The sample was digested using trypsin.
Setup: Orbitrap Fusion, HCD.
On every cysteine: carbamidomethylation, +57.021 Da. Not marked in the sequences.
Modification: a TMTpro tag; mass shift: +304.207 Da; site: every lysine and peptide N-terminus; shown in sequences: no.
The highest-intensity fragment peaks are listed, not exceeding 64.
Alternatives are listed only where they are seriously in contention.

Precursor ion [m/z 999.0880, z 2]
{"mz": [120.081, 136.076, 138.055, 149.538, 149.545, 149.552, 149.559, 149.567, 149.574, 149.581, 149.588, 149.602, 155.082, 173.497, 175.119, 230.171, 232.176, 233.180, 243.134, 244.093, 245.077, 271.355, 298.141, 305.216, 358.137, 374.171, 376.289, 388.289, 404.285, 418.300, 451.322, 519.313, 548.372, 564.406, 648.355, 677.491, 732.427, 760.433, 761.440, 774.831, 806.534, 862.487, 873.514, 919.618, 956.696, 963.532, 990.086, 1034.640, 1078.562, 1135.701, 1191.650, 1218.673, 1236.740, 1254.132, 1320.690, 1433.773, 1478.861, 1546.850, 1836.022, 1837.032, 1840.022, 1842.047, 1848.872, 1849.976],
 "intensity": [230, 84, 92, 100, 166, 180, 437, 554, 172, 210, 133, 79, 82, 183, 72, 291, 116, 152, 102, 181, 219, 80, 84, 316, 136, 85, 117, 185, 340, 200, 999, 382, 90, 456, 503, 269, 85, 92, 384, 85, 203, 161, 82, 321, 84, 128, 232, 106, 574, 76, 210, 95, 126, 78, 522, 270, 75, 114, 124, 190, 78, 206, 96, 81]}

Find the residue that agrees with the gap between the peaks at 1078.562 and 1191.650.
The gap amounts to 113.088; the matching residue is leucine or isoleucine (L/I) at residue mass 113.084.

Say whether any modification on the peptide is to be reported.
No, none.

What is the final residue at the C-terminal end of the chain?
Lysine (K).

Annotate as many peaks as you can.
451.322  y1 +K
564.406  y2 +L
677.491  y3 +I
806.534  y4 +E
919.618  y5 +L
1034.640  y6 +D
1135.701  y7 +T
1236.740  y8 +T
1478.861  y10 +EL
404.285  b1 +V
519.313  b2 +D
648.355  b3 +E
761.440  b4 +L
862.487  b5 +T
963.532  b6 +T
1078.562  b7 +D
1191.650  b8 +L
1320.690  b9 +E
1433.773  b10 +I
1546.850  b11 +L
376.289  a1
990.086  prec-H2O++
243.134  int(EL)
245.077  int(DE)
305.216  tag ion

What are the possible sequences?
{"VDELTTDLEILK": 0.99}

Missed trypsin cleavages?
There are none.

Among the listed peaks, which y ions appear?
y1, y2, y3, y4, y5, y6, y7, y8 and y10.

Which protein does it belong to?
Dynactin subunit 1 (Dctn1, O08788), residues 332 to 343.

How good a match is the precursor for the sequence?
+1.3 ppm, based on a calculated m/z of 999.0867.